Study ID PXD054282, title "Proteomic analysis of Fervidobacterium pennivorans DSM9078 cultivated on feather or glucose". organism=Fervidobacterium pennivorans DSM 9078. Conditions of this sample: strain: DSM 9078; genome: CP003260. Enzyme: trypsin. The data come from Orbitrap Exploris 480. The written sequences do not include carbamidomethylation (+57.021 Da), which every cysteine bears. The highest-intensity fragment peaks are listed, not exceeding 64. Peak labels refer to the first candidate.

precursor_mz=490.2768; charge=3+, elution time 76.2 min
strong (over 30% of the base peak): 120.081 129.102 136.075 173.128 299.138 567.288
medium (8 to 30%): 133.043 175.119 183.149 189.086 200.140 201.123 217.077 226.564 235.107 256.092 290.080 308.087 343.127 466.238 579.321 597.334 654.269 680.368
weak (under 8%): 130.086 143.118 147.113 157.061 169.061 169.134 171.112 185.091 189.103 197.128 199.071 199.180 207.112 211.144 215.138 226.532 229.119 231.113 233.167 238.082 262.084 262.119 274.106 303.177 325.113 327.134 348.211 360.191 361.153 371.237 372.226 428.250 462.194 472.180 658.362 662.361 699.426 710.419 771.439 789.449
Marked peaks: 120.081: F immonium, 136.075: Y immonium, 175.119: y1+, 200.140: b2+, 303.177: y2+, 428.250: b4+, 466.238: y3+, 567.288: y4+, 658.362: b6-H2O+, 662.361: y5-H2O+, 680.368: y5+, 771.439: b7-H2O+, 789.449: b7+
Putative IDs:
* AKDIFTLLTYQR (99%)
Elemental formula: C68H109N17O19 | Monoisotopic mass: 1467.8086 Da | Precursor error: +0.0 ppm | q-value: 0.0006 | From protein: Transcriptional regulator (Ferpe_1022, H9UC88) | Stretches of unproven order: A1-K2, D3-I4, F5-L7